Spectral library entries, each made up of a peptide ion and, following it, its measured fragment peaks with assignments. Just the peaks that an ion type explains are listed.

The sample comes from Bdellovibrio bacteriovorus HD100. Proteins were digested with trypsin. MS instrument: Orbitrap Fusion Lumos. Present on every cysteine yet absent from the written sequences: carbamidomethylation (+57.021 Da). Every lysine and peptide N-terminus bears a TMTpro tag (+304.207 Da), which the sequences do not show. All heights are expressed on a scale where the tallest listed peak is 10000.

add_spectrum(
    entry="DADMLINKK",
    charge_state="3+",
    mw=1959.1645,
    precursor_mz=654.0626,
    peakList={305.214: (4563, "cleaved tag"), 420.241: (6265, "b1"), 451.319: (6898, "y1"), 491.276: (1696, "b2"), 499.336: (2056, "y3^2"), 555.878: (2053, "y4^2"), 606.305: (10000, "b3"), 612.421: (1642, "y5^2"), 677.940: (4533, "y6^2"), 737.345: (6445, "b4"), 755.431: (2314, "b8^2"), 770.972: (2578, "y8^2"), 850.429: (8385, "b5"), 963.511: (5274, "b6"), 997.665: (4646, "y3"), 1077.554: (2064, "b7"), 1110.749: (2043, "y4"), 1223.832: (1191, "y5")}
)
Certainty: near certain

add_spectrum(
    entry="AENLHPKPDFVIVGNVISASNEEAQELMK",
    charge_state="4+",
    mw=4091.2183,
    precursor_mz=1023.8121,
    peakList={244.093: (415, "int EN"), 258.108: (434, "int QE"), 305.215: (510, "cleaved tag"), 329.144: (569, "int EAQ"), 331.122: (589, "int SNE"), 373.137: (425, "int NEE"), 384.223: (457, "int IVGN"), 435.243: (1107, "b5^2"), 451.319: (9462, "y1"), 466.952: (557, "b7^3"), 467.768: (706, "y5-18^2"), 505.292: (606, "b2"), 530.362: (771, "int PK"), 537.642: (877, "b9^3"), 582.359: (9771, "y2"), 586.665: (521, "b10^3"), 619.689: (3328, "b11^3"), 657.382: (2105, "b12^3"), 657.715: (2931, "b12^3 isotope"), 690.404: (2428, "b13^3"), 690.740: (3458, "b13^3 isotope"), 695.442: (6890, "y3"), 699.920: (3352, "b7^2"), 700.421: (3647, "b7^2 isotope"), 732.420: (2352, "b4"), 747.425: (9180, "b15^3"), 780.449: (4595, "b16^3"), 780.783: (10000, "b16^3 isotope"), 805.959: (2298, "b9^2"), 806.463: (2569, "b9^2 isotope"), 824.484: (4127, "y4"), 841.487: (3655, "a5"), 869.478: (4191, "b5"), 929.027: (2698, "b11^2"), 935.523: (1234, "y5-17"), 952.547: (2548, "y5"), 985.568: (3805, "b12^2"), 1035.105: (2870, "b13^2"), 1063.617: (1015, "b14^2"), 1120.635: (3802, "b15^2"), 1121.138: (5948, "b15^2 isotope"), 1152.624: (1386, "y7"), 1170.171: (3216, "b16^2"), 1226.708: (2186, "b17^2"), 1261.225: (1125, "b18-18^2"), 1297.233: (754, "b19-17^2"), 1398.841: (624, "b7")}
)
Certainty: near certain

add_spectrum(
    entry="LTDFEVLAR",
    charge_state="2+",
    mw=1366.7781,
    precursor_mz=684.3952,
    peakList={175.118: (3086, "y1"), 229.129: (697, "y2-17"), 305.215: (1922, "cleaved tag"), 342.213: (955, "y3-17"), 376.185: (760, "int FEV"), 390.303: (899, "a1"), 418.297: (3080, "b1"), 458.308: (2882, "y4"), 519.353: (740, "b2"), 634.372: (3358, "b3"), 734.417: (10000, "y6"), 781.441: (1871, "b4"), 910.485: (4885, "b5"), 950.490: (2428, "y8"), 1009.553: (3983, "b6"), 1122.630: (1030, "b7")}
)
Certainty: near certain

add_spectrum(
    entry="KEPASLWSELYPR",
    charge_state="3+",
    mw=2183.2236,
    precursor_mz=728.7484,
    peakList={255.145: (3400, "y2-17"), 305.214: (1967, "cleaved tag"), 369.263: (1721, "b1^2"), 433.782: (7588, "b2^2"), 517.831: (2033, "b4^2"), 548.317: (6048, "y4"), 561.344: (2049, "b5^2"), 617.885: (3704, "b6^2"), 710.925: (2008, "b7^2"), 722.745: (1509, "p-18^3"), 745.439: (1319, "b8-18^2"), 754.441: (1557, "b8^2"), 764.395: (2280, "y6"), 809.957: (1426, "b9-18^2"), 818.965: (3979, "b9^2"), 875.505: (3024, "b10^2"), 950.476: (3305, "y7"), 1063.553: (2249, "y8"), 1150.586: (2810, "y9"), 1221.629: (1038, "y10"), 1318.678: (10000, "y11"), 1447.722: (4482, "y12")}
)
Certainty: near certain

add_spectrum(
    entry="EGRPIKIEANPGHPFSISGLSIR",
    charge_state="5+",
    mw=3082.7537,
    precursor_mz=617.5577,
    peakList={110.071: (4966, "H immonium"), 201.124: (200, "int SI"), 217.133: (2433, "int PF-28"), 245.128: (1215, "int PF"), 271.176: (216, "y2-17"), 292.140: (234, "int PGH"), 305.214: (323, "cleaved tag"), 314.150: (762, "int PFS-18"), 324.194: (338, "b3^2"), 332.160: (1134, "int PFS"), 358.210: (287, "y3-17"), 375.236: (246, "y3"), 434.257: (610, "b1"), 468.306: (282, "b7^3"), 538.808: (1875, "y10^2"), 545.339: (1199, "y5"), 573.012: (4214, "b10^3"), 624.370: (10000, "b12^3"), 632.371: (4092, "y6"), 670.057: (4207, "b13^3"), 745.454: (1975, "y7"), 766.477: (455, "b8^2"), 832.487: (7236, "y8"), 859.013: (2247, "b10^2"), 927.533: (514, "b12-17^2"), 936.052: (3643, "b12^2"), 979.555: (3062, "y9"), 1058.594: (159, "y10-18"), 1059.580: (179, "y10-17"), 1076.608: (4280, "y10"), 1213.658: (133, "y11"), 1367.749: (136, "y13")}
)
Certainty: near certain

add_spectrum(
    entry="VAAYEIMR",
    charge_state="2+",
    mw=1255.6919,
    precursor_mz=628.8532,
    peakList={175.119: (5759, "y1"), 289.132: (2034, "y2-17"), 305.214: (1464, "cleaved tag"), 306.162: (817, "y2"), 364.149: (748, "int AYE"), 376.287: (1877, "a1"), 402.217: (1155, "y3-17"), 404.282: (3767, "b1"), 406.197: (508, "int YEI"), 419.243: (4595, "y3"), 435.186: (1436, "int AAYE"), 475.319: (2030, "b2"), 546.356: (5186, "b3"), 619.846: (418, "p-18^2"), 681.426: (455, "a4"), 694.323: (338, "y5-17"), 709.419: (4074, "b4"), 711.348: (1036, "y5"), 782.385: (1344, "y6"), 810.465: (693, "a5"), 838.462: (10000, "b5"), 853.421: (4665, "y7"), 923.552: (399, "a6"), 951.546: (2874, "b6")}
)
Certainty: near certain